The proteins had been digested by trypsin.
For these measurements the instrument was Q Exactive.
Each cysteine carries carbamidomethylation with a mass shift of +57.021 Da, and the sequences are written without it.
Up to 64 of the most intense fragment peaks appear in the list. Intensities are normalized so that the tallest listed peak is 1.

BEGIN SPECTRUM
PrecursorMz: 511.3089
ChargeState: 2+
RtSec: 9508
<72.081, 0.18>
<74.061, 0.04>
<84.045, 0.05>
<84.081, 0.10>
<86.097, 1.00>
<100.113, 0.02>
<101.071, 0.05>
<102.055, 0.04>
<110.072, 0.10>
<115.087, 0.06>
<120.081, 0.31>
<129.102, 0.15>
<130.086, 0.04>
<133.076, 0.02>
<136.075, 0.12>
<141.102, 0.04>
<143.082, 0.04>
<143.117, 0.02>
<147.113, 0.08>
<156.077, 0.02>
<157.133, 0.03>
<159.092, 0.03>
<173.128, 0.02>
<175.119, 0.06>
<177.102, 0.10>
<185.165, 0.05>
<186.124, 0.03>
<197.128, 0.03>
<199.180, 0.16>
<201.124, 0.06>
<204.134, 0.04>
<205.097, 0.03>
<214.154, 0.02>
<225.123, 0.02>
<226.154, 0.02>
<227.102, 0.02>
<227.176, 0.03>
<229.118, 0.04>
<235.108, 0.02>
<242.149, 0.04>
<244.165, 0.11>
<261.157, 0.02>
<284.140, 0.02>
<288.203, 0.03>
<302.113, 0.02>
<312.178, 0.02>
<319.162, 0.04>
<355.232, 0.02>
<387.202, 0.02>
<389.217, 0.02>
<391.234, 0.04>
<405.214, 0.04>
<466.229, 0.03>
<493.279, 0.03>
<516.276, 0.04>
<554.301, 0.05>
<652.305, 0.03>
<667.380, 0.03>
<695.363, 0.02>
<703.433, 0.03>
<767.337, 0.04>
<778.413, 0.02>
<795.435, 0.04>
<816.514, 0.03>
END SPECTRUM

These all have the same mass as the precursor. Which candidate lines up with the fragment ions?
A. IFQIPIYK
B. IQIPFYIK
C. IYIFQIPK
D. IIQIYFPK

Candidate D.

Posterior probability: 99%
Marked peaks: 147.113 (y1); 244.165 (y2); 391.234 (y3); 554.301 (y4); 667.380 (y5); 795.435 (y6); 227.176 (b2); 355.232 (b3); 129.102 (y1-18); 130.086 (y1-17); 226.154 (y2-18); 778.413 (y6-17); 199.180 (a2); 214.154 (internal IQ-28); 242.149 (internal IQ); 405.214 (internal QIY); 84.045 (immonium Q-17); 84.081 (immonium K-17); 86.097 (immonium L/I); 101.071 (immonium Q); 120.081 (immonium F); 136.075 (immonium Y)